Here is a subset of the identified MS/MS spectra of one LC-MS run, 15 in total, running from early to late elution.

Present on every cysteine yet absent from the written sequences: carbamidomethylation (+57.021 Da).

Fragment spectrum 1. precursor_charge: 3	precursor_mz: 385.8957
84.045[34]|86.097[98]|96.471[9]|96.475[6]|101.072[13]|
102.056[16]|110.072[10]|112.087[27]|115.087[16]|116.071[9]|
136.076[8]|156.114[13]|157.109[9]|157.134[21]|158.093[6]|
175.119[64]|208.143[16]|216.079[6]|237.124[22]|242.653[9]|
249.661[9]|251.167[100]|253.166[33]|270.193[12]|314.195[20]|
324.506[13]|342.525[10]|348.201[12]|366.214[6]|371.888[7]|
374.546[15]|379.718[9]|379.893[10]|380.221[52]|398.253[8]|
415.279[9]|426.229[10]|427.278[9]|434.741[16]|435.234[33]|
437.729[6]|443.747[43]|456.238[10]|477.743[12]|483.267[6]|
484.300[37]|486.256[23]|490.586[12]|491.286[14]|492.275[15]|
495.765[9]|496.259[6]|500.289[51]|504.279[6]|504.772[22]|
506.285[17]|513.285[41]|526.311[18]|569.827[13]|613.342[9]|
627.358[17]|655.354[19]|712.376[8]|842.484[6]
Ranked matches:
  LRQQEGLRR: 99%
Mods: none | Measured neutral mass: 1154.665 Da
Matched peaks: 84.045 -> E-H2O immonium, 86.097 -> L/I immonium, 101.072 -> Q immonium, 102.056 -> E immonium, 112.087 -> R-NH3 immonium, 157.109 -> y1-H2O, 158.093 -> y1-NH3, 175.119 -> y1, 242.653 -> y4-NH3++, 251.167 -> y4++, 253.166 -> b2-NH3, 270.193 -> b2, 314.195 -> y2-NH3, 348.201 -> y8+++, 379.718 -> y6++, 379.893 -> prec-H2O+++, 380.221 -> prec-NH3+++, 398.253 -> b3, 427.278 -> y3-NH3, 434.741 -> y7-H2O++, 435.234 -> y7-NH3++, 443.747 -> y7++, 484.300 -> y4-NH3, 491.286 -> b8++, 513.285 -> y8-NH3++, 526.311 -> b4, 613.342 -> y5-NH3, 627.358 -> a5, 655.354 -> b5, 712.376 -> b6

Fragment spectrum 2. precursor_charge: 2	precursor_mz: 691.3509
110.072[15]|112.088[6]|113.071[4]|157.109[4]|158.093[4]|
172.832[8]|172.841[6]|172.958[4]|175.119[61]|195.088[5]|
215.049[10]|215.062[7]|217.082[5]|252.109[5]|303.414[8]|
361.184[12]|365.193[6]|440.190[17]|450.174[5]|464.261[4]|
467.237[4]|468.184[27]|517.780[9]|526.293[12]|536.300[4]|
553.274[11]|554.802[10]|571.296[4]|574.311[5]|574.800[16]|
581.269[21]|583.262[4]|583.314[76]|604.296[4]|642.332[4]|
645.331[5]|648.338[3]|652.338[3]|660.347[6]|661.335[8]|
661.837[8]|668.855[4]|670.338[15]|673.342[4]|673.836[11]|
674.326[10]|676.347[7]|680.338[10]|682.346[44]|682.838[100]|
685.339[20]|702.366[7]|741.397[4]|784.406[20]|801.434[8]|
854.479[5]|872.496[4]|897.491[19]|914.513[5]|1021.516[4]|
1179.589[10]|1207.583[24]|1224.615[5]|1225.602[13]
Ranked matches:
  SEGGHLVNARGER: 99%
Mods: none | Measured neutral mass: 1380.687 Da
Matched peaks: 110.072 -> H immonium, 112.088 -> R-NH3 immonium, 157.109 -> y1-H2O, 158.093 -> y1-NH3, 175.119 -> y1, 195.088 -> GH internal, 217.082 -> b2, 252.109 -> GGH internal, 361.184 -> y3, 365.193 -> GGHL internal, 440.190 -> a5, 450.174 -> b5-H2O, 464.261 -> HLVN internal, 468.184 -> b5, 517.780 -> y9-NH3++, 526.293 -> y9++, 553.274 -> a6, 554.802 -> y10++, 571.296 -> y5-NH3, 574.311 -> y11-H2O++, 574.800 -> y11-NH3++, 581.269 -> b6, 583.314 -> y11++, 604.296 -> b12++, 652.338 -> a7, 680.338 -> b7, 682.346 -> prec-H2O++, 682.838 -> prec-NH3++, 685.339 -> y6-NH3, 702.366 -> y6, 784.406 -> y7-NH3, 801.434 -> y7, 897.491 -> y8-NH3, 914.513 -> y8, 1021.516 -> b10, 1179.589 -> a12, 1207.583 -> b12

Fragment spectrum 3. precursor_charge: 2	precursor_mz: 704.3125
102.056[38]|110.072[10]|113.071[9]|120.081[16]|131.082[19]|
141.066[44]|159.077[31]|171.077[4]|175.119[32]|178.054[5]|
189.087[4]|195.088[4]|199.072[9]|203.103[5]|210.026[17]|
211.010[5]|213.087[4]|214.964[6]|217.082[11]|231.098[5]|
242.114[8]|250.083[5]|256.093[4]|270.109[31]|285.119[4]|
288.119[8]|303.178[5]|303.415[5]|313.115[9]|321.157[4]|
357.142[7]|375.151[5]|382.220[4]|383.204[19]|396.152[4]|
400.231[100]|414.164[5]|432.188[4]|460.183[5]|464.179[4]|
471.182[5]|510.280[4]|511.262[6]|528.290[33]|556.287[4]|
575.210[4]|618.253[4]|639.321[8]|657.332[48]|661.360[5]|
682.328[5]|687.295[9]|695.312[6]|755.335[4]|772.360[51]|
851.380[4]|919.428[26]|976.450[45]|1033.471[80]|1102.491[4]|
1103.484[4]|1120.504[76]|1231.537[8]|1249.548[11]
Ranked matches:
  GTESGGFDEQPQR: 99%
Mods: none | Measured neutral mass: 1406.610 Da
Matched peaks: 102.056 -> E immonium, 120.081 -> F immonium, 131.082 -> a2, 141.066 -> b2-H2O, 159.077 -> b2, 175.119 -> y1, 189.087 -> ES-CO internal, 199.072 -> ES-H2O internal, 203.103 -> TE-CO internal, 213.087 -> TE-H2O internal, 217.082 -> ES internal, 231.098 -> TE internal, 270.109 -> b3-H2O, 288.119 -> b3, 303.178 -> y2, 357.142 -> b4-H2O, 375.151 -> b4, 382.220 -> y3-H2O, 383.204 -> y3-NH3, 400.231 -> y3, 414.164 -> b5-H2O, 471.182 -> b6-H2O, 510.280 -> y4-H2O, 511.262 -> y4-NH3, 528.290 -> y4, 618.253 -> b7-H2O, 639.321 -> y5-H2O, 657.332 -> y5, 695.312 -> prec-H2O++, 755.335 -> y6-NH3, 772.360 -> y6, 919.428 -> y7, 976.450 -> y8, 1033.471 -> y9, 1102.491 -> y10-H2O, 1103.484 -> y10-NH3, 1120.504 -> y10, 1231.537 -> y11-H2O, 1249.548 -> y11

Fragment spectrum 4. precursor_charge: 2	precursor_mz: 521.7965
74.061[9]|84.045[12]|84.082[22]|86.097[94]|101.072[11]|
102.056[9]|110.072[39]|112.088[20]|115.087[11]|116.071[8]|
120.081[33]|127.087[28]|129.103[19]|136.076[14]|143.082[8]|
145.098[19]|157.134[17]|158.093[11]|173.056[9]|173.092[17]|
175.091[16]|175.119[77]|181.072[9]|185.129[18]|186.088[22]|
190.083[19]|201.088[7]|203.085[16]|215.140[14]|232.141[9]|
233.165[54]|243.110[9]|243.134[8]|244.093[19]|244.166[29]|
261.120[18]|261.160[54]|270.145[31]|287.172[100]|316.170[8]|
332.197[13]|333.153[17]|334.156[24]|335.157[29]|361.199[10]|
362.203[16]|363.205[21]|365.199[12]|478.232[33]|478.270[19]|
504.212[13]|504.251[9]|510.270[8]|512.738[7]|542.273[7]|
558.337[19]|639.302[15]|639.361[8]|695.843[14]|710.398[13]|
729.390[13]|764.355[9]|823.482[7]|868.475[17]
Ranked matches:
  AMLALRPDR: 90%
Mods: none | Measured neutral mass: 1041.578 Da
Matched peaks: 86.097 -> L/I immonium, 112.088 -> R-NH3 immonium, 158.093 -> y1-NH3, 175.091 -> a2, 175.119 -> y1, 203.085 -> b2, 316.170 -> b3, 639.361 -> b6-NH3, 710.398 -> y6-NH3, 823.482 -> y7-NH3, 868.475 -> b8

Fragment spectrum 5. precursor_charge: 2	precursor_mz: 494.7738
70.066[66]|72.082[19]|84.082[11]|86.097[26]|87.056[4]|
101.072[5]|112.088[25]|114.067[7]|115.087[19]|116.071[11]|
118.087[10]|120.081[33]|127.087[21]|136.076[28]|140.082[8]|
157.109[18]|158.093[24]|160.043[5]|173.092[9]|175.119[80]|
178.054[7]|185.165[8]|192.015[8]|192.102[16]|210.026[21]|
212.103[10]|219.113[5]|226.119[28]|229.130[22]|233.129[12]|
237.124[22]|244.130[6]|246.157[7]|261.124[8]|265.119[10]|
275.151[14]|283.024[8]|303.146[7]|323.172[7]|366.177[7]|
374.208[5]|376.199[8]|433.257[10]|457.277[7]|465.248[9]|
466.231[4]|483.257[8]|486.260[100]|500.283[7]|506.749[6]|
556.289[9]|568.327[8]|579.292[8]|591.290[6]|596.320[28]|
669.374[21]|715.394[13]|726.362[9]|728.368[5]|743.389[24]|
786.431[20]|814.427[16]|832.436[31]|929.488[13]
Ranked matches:
  RYLYFAR: 99%
Mods: none | Measured neutral mass: 987.533 Da
Matched peaks: 86.097 -> L/I immonium, 112.088 -> R-NH3 immonium, 120.081 -> F immonium, 136.076 -> Y immonium, 157.109 -> y1-H2O, 158.093 -> y1-NH3, 175.119 -> y1, 219.113 -> FA internal, 229.130 -> y2-NH3, 246.157 -> y2, 303.146 -> b2-NH3, 376.199 -> y3-NH3, 433.257 -> b3, 486.260 -> prec-NH3++, 556.289 -> y4, 568.327 -> a4, 579.292 -> b4-NH3, 596.320 -> b4, 669.374 -> y5, 715.394 -> a5, 726.362 -> b5-NH3, 743.389 -> b5, 786.431 -> a6, 814.427 -> b6, 832.436 -> y6

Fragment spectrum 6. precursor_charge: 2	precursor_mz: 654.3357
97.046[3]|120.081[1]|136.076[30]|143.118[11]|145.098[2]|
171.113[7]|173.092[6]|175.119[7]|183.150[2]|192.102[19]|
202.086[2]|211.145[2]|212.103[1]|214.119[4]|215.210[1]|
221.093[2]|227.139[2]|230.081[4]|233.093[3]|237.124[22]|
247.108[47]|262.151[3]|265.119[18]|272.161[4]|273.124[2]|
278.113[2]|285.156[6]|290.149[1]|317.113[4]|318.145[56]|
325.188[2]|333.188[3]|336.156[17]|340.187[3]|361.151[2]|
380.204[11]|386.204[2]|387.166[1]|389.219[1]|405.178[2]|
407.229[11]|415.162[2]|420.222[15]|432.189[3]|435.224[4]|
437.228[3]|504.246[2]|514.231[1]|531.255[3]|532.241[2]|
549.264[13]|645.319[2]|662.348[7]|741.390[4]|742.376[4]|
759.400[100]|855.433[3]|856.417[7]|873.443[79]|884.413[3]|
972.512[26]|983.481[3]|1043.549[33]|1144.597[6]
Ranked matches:
  YTAVNPLESASR: 99%
Mods: none | Measured neutral mass: 1306.657 Da
Matched peaks: 136.076 -> Y immonium, 143.118 -> AV-CO internal, 145.098 -> TA-CO internal, 171.113 -> AV internal, 173.092 -> TA internal, 175.119 -> y1, 183.150 -> PL-CO internal, 211.145 -> PL internal, 212.103 -> NP internal, 214.119 -> VN internal, 237.124 -> a2, 247.108 -> b2-H2O, 262.151 -> y2, 265.119 -> b2, 272.161 -> TAV internal, 285.156 -> AVN internal, 318.145 -> b3-H2O, 325.188 -> NPL internal, 333.188 -> y3, 336.156 -> b3, 340.187 -> PLE internal, 380.204 -> y7++, 386.204 -> TAVN internal, 407.229 -> a4, 420.222 -> y4, 435.224 -> b4, 437.228 -> y8++, 531.255 -> b5-H2O, 532.241 -> b5-NH3, 549.264 -> b5, 662.348 -> y6, 741.390 -> b7-H2O, 742.376 -> b7-NH3, 759.400 -> b7, 855.433 -> y8-H2O, 856.417 -> y8-NH3, 873.443 -> y8, 972.512 -> y9, 1043.549 -> y10, 1144.597 -> y11

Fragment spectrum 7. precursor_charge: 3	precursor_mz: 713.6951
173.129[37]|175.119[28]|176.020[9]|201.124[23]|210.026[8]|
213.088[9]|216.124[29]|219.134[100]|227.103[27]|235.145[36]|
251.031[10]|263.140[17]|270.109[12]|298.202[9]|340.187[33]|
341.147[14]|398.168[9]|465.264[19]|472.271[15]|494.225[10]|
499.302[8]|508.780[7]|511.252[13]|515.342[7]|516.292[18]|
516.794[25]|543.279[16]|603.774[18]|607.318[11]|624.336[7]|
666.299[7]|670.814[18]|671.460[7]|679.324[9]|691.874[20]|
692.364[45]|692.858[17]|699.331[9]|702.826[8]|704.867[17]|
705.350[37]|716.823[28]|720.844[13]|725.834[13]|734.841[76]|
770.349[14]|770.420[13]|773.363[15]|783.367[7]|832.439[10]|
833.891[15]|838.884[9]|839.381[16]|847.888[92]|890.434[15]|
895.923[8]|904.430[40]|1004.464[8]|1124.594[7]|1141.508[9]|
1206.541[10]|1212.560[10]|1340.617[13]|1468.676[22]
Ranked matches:
  VYTGPDHPHHAQQPELISL: 99%
Mods: none | Measured neutral mass: 2138.063 Da
Matched peaks: 201.124 -> y2-H2O, 213.088 -> PD internal, 219.134 -> y2, 227.103 -> PE internal, 235.145 -> a2, 263.140 -> b2, 270.109 -> GPD internal, 340.187 -> PEL internal, 670.814 -> b12++, 699.331 -> PHHAQQ internal, 725.834 -> b13-H2O++, 734.841 -> b13++, 770.349 -> b7, 783.367 -> b14++, 838.884 -> b15-H2O++, 839.381 -> b15-NH3++, 847.888 -> b15++, 895.923 -> b16-NH3++, 904.430 -> b16++, 1004.464 -> b9, 1212.560 -> b11, 1340.617 -> b12, 1468.676 -> b13

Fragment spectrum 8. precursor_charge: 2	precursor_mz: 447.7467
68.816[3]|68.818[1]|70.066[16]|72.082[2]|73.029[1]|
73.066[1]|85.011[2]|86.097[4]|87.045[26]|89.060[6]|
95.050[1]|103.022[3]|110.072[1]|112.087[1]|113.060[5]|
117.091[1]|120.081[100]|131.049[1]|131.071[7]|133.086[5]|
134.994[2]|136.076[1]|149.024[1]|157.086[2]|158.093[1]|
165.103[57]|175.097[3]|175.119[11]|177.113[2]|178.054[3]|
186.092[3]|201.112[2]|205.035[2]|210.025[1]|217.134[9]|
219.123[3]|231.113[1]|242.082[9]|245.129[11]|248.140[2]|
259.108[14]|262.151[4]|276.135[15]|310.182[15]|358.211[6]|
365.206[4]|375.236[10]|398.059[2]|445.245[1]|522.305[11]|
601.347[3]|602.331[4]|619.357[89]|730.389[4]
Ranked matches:
  FQPFLSR: 99%
Mods: none | Measured neutral mass: 893.479 Da
Matched peaks: 70.066 -> P immonium, 86.097 -> L/I immonium, 112.087 -> R-NH3 immonium, 120.081 -> F immonium, 158.093 -> y1-NH3, 175.119 -> y1, 217.134 -> PF-CO internal, 245.129 -> PF internal, 248.140 -> a2, 259.108 -> b2-NH3, 262.151 -> y2, 276.135 -> b2, 310.182 -> y5++, 358.211 -> y3-NH3, 365.206 -> y6-H2O++, 375.236 -> y3, 445.245 -> PFLS internal, 522.305 -> y4, 601.347 -> y5-H2O, 602.331 -> y5-NH3, 619.357 -> y5, 730.389 -> y6-NH3

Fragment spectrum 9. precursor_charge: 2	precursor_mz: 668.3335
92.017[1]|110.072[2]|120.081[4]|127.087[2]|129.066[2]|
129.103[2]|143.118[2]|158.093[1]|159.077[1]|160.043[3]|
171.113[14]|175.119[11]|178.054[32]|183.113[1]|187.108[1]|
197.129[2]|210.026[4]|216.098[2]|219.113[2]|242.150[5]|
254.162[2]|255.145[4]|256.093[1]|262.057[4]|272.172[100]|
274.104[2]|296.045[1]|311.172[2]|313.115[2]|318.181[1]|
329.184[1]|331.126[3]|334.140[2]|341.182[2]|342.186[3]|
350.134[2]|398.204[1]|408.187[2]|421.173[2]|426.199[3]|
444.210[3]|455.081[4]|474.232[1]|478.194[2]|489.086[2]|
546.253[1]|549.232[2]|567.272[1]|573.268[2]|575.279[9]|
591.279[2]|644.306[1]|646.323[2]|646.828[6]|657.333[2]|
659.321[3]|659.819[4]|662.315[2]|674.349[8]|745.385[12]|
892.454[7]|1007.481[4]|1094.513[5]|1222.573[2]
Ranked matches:
  LGASDFAVTSDPR: 99%
Mods: none | Measured neutral mass: 1334.652 Da
Matched peaks: 120.081 -> F immonium, 129.066 -> GA internal, 143.118 -> a2, 158.093 -> y1-NH3, 159.077 -> AS internal, 171.113 -> b2, 175.119 -> y1, 216.098 -> GAS internal, 219.113 -> FA internal, 242.150 -> b3, 254.162 -> y2-H2O, 255.145 -> y2-NH3, 256.093 -> ASD-H2O internal, 272.172 -> y2, 274.104 -> ASD internal, 311.172 -> b4-H2O, 318.181 -> FAV internal, 329.184 -> b4, 331.126 -> GASD internal, 334.140 -> DFA internal, 350.134 -> SDF internal, 421.173 -> ASDF internal, 426.199 -> b5-H2O, 444.210 -> b5, 474.232 -> y4, 573.268 -> b6-H2O, 575.279 -> y5, 591.279 -> b6, 644.306 -> b7-H2O, 659.321 -> prec-H2O++, 659.819 -> prec-NH3++, 662.315 -> b7, 674.349 -> y6, 745.385 -> y7, 892.454 -> y8, 1007.481 -> y9, 1094.513 -> y10, 1222.573 -> y12

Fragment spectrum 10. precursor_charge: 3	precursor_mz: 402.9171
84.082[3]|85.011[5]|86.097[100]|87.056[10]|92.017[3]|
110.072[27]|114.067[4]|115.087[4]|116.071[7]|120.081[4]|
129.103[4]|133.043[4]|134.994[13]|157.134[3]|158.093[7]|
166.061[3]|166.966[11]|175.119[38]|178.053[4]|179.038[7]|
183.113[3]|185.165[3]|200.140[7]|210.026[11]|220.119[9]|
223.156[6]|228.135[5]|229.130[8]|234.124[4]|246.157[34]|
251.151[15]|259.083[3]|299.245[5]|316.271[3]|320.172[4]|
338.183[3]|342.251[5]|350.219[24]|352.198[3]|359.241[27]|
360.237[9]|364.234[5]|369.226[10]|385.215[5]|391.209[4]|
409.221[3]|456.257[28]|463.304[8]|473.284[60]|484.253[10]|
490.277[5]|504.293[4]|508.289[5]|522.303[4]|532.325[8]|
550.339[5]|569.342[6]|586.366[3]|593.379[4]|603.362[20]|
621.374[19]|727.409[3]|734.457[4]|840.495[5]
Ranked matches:
  VLHLSALNLAR: 99%
Mods: none | Measured neutral mass: 1205.729 Da
Matched peaks: 86.097 -> L/I immonium, 87.056 -> N immonium, 110.072 -> H immonium, 158.093 -> y1-NH3, 175.119 -> y1, 185.165 -> a2, 200.140 -> LN-CO internal, 223.156 -> LH-CO internal, 228.135 -> LN internal, 229.130 -> y2-NH3, 246.157 -> y2, 251.151 -> LH internal, 320.172 -> HLS-H2O internal, 338.183 -> HLS internal, 350.219 -> b3, 359.241 -> y3, 364.234 -> LHL internal, 409.221 -> HLSA internal, 456.257 -> y4-NH3, 463.304 -> b4, 473.284 -> y4, 532.325 -> b5-H2O, 550.339 -> b5, 569.342 -> y5-NH3, 586.366 -> y5, 593.379 -> a6, 603.362 -> b6-H2O, 621.374 -> b6, 727.409 -> y7-NH3, 734.457 -> b7, 840.495 -> y8-NH3

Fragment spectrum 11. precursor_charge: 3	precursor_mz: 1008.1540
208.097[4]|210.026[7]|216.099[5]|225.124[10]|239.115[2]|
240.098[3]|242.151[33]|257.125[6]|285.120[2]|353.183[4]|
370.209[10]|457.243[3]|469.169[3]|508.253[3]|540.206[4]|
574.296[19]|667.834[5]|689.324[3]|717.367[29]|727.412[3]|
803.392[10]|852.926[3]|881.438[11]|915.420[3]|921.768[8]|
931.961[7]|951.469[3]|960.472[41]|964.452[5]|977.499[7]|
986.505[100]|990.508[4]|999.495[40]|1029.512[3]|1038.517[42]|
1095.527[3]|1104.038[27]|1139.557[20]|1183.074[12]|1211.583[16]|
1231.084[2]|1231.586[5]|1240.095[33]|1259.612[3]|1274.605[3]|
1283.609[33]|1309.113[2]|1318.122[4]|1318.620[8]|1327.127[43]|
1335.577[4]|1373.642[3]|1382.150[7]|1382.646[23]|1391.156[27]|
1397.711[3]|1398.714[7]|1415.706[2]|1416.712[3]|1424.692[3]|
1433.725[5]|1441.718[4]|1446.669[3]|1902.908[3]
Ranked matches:
  LQQSSGGSAMGVGTGVGDVSGNANRVQAFDR: 99%
Mods: none | Measured neutral mass: 3021.440 Da
Matched peaks: 216.099 -> QS internal, 225.124 -> b2-NH3, 242.151 -> b2, 257.125 -> QQ internal, 353.183 -> b3-NH3, 370.209 -> b3, 457.243 -> b4, 508.253 -> y4, 667.834 -> y12++, 717.367 -> y13++, 803.392 -> y15++, 852.926 -> y16++, 881.438 -> y17++, 931.961 -> y18++, 951.469 -> y19-H2O++, 960.472 -> y19++, 1029.512 -> y21-H2O++, 1038.517 -> y21++, 1095.527 -> y22-NH3++, 1104.038 -> y22++, 1139.557 -> y23++, 1183.074 -> y24++, 1211.583 -> y25++, 1231.084 -> y26-H2O++, 1231.586 -> y26-NH3++, 1240.095 -> y26++, 1274.605 -> y27-H2O++, 1283.609 -> y27++, 1318.122 -> y28-H2O++, 1318.620 -> b15, 1327.127 -> y28++, 1382.150 -> y29-H2O++, 1382.646 -> y29-NH3++, 1391.156 -> y29++, 1415.706 -> y13-H2O, 1416.712 -> y13-NH3, 1433.725 -> y13, 1446.669 -> y30-NH3++, 1902.908 -> y19-NH3

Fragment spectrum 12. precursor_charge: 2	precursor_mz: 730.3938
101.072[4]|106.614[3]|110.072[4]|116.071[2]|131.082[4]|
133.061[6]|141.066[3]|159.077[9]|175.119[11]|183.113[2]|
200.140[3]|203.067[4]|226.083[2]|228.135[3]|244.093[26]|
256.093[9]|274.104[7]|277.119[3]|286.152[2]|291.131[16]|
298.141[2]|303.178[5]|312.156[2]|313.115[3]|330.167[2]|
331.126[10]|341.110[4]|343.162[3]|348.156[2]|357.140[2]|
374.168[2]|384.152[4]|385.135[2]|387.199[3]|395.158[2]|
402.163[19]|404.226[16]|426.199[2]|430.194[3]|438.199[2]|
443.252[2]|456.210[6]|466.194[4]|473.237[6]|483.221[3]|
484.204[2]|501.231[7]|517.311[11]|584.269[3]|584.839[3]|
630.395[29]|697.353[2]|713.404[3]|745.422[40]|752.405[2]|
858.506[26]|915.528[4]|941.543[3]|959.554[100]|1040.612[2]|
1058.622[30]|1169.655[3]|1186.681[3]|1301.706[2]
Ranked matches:
  ASDQVTIDLLTQR: 99%
Mods: none | Measured neutral mass: 1458.773 Da
Matched peaks: 101.072 -> Q immonium, 131.082 -> a2, 141.066 -> b2-H2O, 159.077 -> b2, 175.119 -> y1, 200.140 -> QV-CO internal, 203.067 -> SD internal, 228.135 -> QV internal, 244.093 -> DQ internal, 256.093 -> b3-H2O, 274.104 -> b3, 286.152 -> y2-NH3, 303.178 -> y2, 312.156 -> TID-H2O internal, 313.115 -> SDQ-H2O internal, 330.167 -> TID internal, 331.126 -> SDQ internal, 343.162 -> DQV internal, 374.168 -> a4, 384.152 -> b4-H2O, 385.135 -> b4-NH3, 387.199 -> y3-NH3, 402.163 -> b4, 404.226 -> y3, 430.194 -> SDQV internal, 443.252 -> TIDL internal, 473.237 -> a5, 483.221 -> b5-H2O, 484.204 -> b5-NH3, 501.231 -> b5, 517.311 -> y4, 584.269 -> b6-H2O, 584.839 -> y10-H2O++, 630.395 -> y5, 697.353 -> b7-H2O, 745.422 -> y6, 858.506 -> y7, 941.543 -> y8-H2O, 959.554 -> y8, 1040.612 -> y9-H2O, 1058.622 -> y9, 1169.655 -> y10-NH3, 1186.681 -> y10, 1301.706 -> y11

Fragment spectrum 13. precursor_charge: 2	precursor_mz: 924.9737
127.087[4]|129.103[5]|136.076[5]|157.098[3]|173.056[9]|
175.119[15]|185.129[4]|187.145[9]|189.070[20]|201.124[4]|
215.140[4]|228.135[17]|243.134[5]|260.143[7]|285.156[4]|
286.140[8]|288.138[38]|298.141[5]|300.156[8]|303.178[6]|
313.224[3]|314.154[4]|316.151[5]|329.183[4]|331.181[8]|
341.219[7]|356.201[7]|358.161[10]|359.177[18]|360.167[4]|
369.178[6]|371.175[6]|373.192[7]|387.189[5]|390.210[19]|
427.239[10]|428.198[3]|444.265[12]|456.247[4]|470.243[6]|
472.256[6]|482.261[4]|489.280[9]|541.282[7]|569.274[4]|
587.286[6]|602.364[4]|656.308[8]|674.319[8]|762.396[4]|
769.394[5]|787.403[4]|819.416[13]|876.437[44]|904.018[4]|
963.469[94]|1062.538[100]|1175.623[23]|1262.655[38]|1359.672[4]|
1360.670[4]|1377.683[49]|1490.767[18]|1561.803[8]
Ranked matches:
  MGVALDSIVSGGCIVSGAR: 99%
Mods: only the fixed ones | Measured neutral mass: 1847.933 Da
Matched peaks: 129.103 -> GV-CO internal, 157.098 -> GV internal, 175.119 -> y1, 185.129 -> AL internal, 189.070 -> b2, 201.124 -> SI internal, 228.135 -> GVA internal, 260.143 -> a3, 288.138 -> b3, 298.141 -> LDS-H2O internal, 300.156 -> ALD internal, 303.178 -> y3, 316.151 -> LDS internal, 331.181 -> a4, 341.219 -> GVAL internal, 359.177 -> b4, 373.192 -> CIV internal, 387.189 -> ALDS internal, 390.210 -> y4, 444.265 -> a5, 472.256 -> b5, 489.280 -> y5, 569.274 -> b6-H2O, 587.286 -> b6, 602.364 -> y6, 656.308 -> b7-H2O, 674.319 -> b7, 762.396 -> y7, 769.394 -> b8-H2O, 787.403 -> b8, 819.416 -> y8, 876.437 -> y9, 963.469 -> y10, 1062.538 -> y11, 1175.623 -> y12, 1262.655 -> y13, 1359.672 -> y14-H2O, 1360.670 -> b14, 1377.683 -> y14, 1490.767 -> y15, 1561.803 -> y16

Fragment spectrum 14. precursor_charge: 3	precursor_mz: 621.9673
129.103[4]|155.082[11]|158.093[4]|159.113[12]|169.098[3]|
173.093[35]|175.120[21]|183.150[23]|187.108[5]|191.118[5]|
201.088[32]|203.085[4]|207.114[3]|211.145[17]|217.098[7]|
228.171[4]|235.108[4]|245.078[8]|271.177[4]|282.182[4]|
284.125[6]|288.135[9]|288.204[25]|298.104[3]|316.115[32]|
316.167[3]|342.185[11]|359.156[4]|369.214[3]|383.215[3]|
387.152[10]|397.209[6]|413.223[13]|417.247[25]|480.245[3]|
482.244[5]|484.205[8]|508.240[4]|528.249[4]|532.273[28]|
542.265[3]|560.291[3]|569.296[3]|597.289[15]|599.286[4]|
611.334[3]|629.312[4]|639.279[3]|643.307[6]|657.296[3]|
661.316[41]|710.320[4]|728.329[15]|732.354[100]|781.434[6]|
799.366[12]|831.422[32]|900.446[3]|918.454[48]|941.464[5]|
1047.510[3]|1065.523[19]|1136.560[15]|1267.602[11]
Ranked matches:
  AEDAPIMAFSVAEDELR: 99%
Mods: none | Measured neutral mass: 1862.880 Da
Matched peaks: 158.093 -> y1-NH3, 159.113 -> SV-CO internal, 169.098 -> AP internal, 173.093 -> a2, 175.120 -> y1, 183.150 -> PI-CO internal, 187.108 -> SV internal, 201.088 -> b2, 203.085 -> MA internal, 207.114 -> FS-CO internal, 211.145 -> PI internal, 217.098 -> FS-H2O internal, 235.108 -> FS internal, 245.078 -> ED internal, 271.177 -> y2-NH3, 282.182 -> API internal, 284.125 -> DAP internal, 288.204 -> y2, 298.104 -> b3-H2O, 316.115 -> b3, 342.185 -> PIM internal, 359.156 -> a4, 387.152 -> b4, 397.209 -> DAPI internal, 413.223 -> APIM internal, 417.247 -> y3, 484.205 -> b5, 532.273 -> y4, 560.291 -> PIMAF internal, 569.296 -> a6, 597.289 -> b6, 643.307 -> y5-H2O, 661.316 -> y5, 710.320 -> b7-H2O, 728.329 -> b7, 732.354 -> y6, 799.366 -> b8, 831.422 -> y7, 900.446 -> y8-H2O, 918.454 -> y8, 1047.510 -> y9-H2O, 1065.523 -> y9, 1136.560 -> y10, 1267.602 -> y11

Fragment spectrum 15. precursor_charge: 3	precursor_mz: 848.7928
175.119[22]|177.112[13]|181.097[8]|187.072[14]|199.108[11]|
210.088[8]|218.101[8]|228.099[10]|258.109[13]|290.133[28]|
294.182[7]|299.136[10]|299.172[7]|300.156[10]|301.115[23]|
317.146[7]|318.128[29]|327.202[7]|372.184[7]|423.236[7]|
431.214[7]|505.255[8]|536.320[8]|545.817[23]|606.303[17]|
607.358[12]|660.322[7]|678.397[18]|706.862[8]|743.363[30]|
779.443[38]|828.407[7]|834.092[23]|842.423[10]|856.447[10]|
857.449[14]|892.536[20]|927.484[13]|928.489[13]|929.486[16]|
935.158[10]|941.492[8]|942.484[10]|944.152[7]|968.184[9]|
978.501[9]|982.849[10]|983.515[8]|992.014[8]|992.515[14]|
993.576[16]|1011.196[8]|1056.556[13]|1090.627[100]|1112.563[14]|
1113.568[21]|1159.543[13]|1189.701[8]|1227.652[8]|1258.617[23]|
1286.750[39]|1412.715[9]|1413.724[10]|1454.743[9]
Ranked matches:
  WMIADAIDKDVPVPTLTAALFTR: 99%
Mods: none | Measured neutral mass: 2543.357 Da
Matched peaks: 175.119 -> y1, 181.097 -> PT-H2O internal, 187.072 -> AD internal, 199.108 -> PT internal, 258.109 -> ADA internal, 290.133 -> a2, 294.182 -> PVP internal, 300.156 -> IAD internal, 318.128 -> b2, 423.236 -> y3, 431.214 -> b3, 536.320 -> y4, 545.817 -> y10++, 607.358 -> y5, 678.397 -> y6, 779.443 -> y7, 892.536 -> y8, 993.576 -> y9, 1090.627 -> y10, 1159.543 -> b10, 1189.701 -> y11, 1258.617 -> b11, 1286.750 -> y12, 1454.743 -> b13

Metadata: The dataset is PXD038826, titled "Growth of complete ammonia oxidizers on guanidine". The sample analysed here came from Candidatus Nitrospira inopinata. Proteomics of the comammox bacterium Nitrospira inopinata grown on guanidine or ammonium as sole substrate. The design compares protein expression between the two substrate treatments, with replicate cultures. The digestion used trypsin. Instrument: Q Exactive HF, HCD.